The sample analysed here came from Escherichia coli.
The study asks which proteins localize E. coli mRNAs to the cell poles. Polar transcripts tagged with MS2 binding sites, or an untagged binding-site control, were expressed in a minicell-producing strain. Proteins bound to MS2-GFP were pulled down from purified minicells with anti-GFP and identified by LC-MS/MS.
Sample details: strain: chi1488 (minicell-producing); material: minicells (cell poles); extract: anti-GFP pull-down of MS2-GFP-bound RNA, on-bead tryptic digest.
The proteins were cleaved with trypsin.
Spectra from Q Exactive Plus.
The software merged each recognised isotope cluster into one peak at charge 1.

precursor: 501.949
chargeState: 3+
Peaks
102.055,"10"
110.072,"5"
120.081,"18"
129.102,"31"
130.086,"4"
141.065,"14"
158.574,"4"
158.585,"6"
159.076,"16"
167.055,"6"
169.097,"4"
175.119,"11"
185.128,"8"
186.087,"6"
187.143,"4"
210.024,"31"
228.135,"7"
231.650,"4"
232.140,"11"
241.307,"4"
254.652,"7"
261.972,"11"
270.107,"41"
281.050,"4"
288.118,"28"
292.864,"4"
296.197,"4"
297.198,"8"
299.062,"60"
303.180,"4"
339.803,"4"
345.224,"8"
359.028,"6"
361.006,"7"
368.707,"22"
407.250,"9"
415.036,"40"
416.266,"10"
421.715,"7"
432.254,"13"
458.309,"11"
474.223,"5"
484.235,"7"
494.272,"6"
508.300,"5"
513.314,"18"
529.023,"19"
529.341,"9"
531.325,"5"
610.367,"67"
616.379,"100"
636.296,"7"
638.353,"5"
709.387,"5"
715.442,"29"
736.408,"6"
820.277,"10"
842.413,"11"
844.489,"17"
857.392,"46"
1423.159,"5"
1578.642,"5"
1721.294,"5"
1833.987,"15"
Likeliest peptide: VQEPLAANAPPQLR, good
Mods: none
Molecular formula: C66H110N20O20
Calculated mass: 1502.8205 Da
Backbone bonds with an ion: 7 of 13
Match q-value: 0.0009
Precursor neutral mass: 1502.825 Da
Residues the ladder does not order: V1-Q2, E3-A6, N8-A9, Q12-L13
Annotation:
y1	175.119
y3	416.266
y4	513.314
y5	610.367
b2	228.135
b6	638.353
b7	709.387
imm. E	102.055